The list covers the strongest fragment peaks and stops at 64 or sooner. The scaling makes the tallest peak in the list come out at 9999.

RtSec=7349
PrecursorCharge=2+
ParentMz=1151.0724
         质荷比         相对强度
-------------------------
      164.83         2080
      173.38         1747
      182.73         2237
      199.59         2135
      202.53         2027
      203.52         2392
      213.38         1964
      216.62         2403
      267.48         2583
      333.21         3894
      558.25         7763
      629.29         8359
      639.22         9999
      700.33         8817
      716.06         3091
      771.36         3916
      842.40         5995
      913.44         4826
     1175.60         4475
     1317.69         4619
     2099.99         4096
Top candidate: (+42.01)-GSSAAAAAAAAAAAAAADSAQWLSVK
P(correct): 0.90
Other possibilities: none in contention
Calculated mass: 2300.1397 Da
Cleavages seen: 9 of 25
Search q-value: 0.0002
From protein: HECT domain E3 ubiquitin protein ligase 4 (Hectd4, E9Q2E4)
Protein positions: 2-27
Protein's organism: Mus musculus
Neutral mass: 2300.130 Da
Fragment annotation:
y3+ +SVK: 333.21
y11+: 1175.60
y13+ +AA: 1317.69
b7+: 558.25
b8+ +A: 629.29
b9+ +A: 700.33
b10+ +A: 771.36
b11+ +A: 842.40
b12+ +A: 913.44

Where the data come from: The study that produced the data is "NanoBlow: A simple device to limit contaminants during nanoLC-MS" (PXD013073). Material from Mus musculus was analysed. Sample conditions: material: brain tryptic digest; dose: 100 ng peptide injected. Protein digestion was performed with trypsin. MS/MS on Q Exactive, fragmentation by HCD.